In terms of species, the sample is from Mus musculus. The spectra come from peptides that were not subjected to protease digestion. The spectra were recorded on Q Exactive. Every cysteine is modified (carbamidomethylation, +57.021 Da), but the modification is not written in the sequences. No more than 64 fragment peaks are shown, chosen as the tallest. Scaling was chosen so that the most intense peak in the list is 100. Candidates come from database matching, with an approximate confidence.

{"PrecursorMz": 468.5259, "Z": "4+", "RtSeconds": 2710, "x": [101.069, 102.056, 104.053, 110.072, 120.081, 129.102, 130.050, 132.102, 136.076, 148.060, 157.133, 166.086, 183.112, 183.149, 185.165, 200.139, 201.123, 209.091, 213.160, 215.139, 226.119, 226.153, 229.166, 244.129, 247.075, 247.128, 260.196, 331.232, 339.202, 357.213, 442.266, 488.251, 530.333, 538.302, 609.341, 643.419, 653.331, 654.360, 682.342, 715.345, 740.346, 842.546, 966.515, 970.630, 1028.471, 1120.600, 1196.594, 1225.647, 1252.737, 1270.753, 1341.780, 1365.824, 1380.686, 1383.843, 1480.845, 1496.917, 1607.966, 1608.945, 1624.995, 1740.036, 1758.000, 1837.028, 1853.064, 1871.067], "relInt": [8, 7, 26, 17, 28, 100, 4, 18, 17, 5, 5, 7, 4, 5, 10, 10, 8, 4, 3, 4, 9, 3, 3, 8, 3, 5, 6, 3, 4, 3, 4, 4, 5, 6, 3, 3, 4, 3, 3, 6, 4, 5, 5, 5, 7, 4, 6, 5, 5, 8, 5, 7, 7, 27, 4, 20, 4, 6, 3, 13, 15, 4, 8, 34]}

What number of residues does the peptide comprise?
17 amino acid residues.

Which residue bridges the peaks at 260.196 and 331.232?
The peaks are 71.036 apart, matching alanine (A) with residue mass 71.037.

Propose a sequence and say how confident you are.
MDKLGENLKAKLAQAKL [99%]

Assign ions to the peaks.
precursor = 1871.067; y13 = 1383.843; immonium M = 104.053; y14 = 1496.917; y1 = 132.102; y16 = 1740.036; immonium E = 102.056; y13-H2O = 1365.824; y2 = 260.196; y9 = 970.630; y8 = 842.546; y5 = 530.333; b12 = 1341.780; y15-NH3 = 1607.966; y4-NH3 = 442.266; b4 = 488.251; b2 = 247.075; y15 = 1624.995; int DKL = 357.213; y3 = 331.232; y6 = 643.419